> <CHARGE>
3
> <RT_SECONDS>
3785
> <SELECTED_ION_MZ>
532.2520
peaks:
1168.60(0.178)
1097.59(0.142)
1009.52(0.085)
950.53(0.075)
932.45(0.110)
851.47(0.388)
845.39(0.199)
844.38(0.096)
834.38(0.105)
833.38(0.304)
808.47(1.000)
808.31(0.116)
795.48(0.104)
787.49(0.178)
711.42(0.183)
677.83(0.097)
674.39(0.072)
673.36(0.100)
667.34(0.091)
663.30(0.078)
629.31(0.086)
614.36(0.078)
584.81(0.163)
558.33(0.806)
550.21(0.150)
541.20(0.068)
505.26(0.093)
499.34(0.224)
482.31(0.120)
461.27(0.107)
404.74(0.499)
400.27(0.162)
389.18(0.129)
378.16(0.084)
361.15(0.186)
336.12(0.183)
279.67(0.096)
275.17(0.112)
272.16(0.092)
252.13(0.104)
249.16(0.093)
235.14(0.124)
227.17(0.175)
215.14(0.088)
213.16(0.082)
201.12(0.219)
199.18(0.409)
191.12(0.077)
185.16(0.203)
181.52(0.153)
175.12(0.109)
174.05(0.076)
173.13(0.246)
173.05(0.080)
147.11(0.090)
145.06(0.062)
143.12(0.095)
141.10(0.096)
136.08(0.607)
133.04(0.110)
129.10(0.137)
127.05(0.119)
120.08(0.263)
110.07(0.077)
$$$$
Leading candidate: GDYVDIVC(+57.02)DPSVQK
Posterior probability: 99%
Monoisotopic mass: 1593.7345 Da | Error: -0.2 ppm | Explained intensity: 29% | From protein: Ribosomal protein RPL21 (RPL21, A0A125YMU0) | Taxon: Toxoplasma gondii | Observed mass: 1593.734 Da | Order taken from the database: G1-D2, V4-D5, S11-V12
Fragment assignments:
129.10: y1-H2O
133.04: imm(C(cam))
136.08: imm(Y)
145.06: a2
147.11: y1
173.05: b2
275.17: y2
279.67: y5++
336.12: b3
378.16: internal DYV
461.27: y4
550.21: b5
558.33: y5
663.30: b6
673.36: y6
833.38: y7
932.45: y8

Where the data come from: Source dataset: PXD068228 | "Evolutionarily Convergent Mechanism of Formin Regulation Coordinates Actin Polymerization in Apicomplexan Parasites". Biological source: Toxoplasma gondii ME49. Recorded for this sample: strain: ME49; extract: in-gel tryptic digest. Protease for the digest: trypsin. Instrument of acquisition: Orbitrap Eclipse.